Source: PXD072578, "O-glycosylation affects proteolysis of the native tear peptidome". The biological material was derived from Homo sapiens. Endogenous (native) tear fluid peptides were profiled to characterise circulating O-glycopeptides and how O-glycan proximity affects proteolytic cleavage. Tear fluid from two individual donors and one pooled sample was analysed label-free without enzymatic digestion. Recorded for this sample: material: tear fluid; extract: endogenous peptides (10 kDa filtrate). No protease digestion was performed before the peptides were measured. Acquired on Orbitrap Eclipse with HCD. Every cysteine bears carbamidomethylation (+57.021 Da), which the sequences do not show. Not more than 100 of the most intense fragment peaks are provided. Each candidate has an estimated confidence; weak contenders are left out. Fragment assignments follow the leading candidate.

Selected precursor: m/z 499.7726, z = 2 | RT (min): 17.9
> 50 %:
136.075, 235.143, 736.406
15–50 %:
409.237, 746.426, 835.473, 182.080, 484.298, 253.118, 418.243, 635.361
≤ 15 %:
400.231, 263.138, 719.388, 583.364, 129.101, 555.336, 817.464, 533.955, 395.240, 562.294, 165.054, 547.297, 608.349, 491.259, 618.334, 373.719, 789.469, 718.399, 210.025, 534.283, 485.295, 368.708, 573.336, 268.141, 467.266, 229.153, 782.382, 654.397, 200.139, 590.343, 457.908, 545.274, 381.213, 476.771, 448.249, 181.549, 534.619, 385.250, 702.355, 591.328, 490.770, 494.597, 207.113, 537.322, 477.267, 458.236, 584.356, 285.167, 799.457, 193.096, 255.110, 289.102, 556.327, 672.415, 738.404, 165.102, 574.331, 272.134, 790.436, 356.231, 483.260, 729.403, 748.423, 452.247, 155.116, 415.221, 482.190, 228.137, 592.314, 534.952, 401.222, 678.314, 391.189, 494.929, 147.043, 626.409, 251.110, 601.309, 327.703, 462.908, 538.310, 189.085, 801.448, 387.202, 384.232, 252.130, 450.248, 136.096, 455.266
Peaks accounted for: 182.080 y1 +Y | 253.118 y2 +A | 381.213 y3 +K | 452.247 y4 +A | 608.349 y5 +R | 736.406 y6 +Q | 368.708 y6++ | 835.473 y7 +V | 418.243 y7++ | 263.138 b2 +YV | 547.297 b4 +QR | 618.334 b5 +A | 746.426 b6 +K | 373.719 b6++ | 817.464 b7 +A | 409.237 b7++ | 591.328 y5-NH3 | 719.388 y6-NH3 | 601.309 b5-NH3 | 729.403 b6-NH3 | 799.457 b7-H2O | 400.231 b7-H2O++ | 235.143 a2 | 590.343 a5 | 789.469 a7 | 490.770 prec-H2O++ | 491.259 prec-NH3++ | 200.139 AK internal | 285.167 QR internal | 384.232 VQR internal | 484.298 QRAK internal | 136.075 Imm-Y
Peptide candidates:
1) YVQRAKAY (99%)
PTMs: none
Formula: C46H71N13O12
Theoretical neutral mass: 997.5345 Da
Error: -3.9 ppm
Intensity explained: 69%
Backbone bonds with an ion: 7 of 7
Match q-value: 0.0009
Residues whose order the peaks leave open: none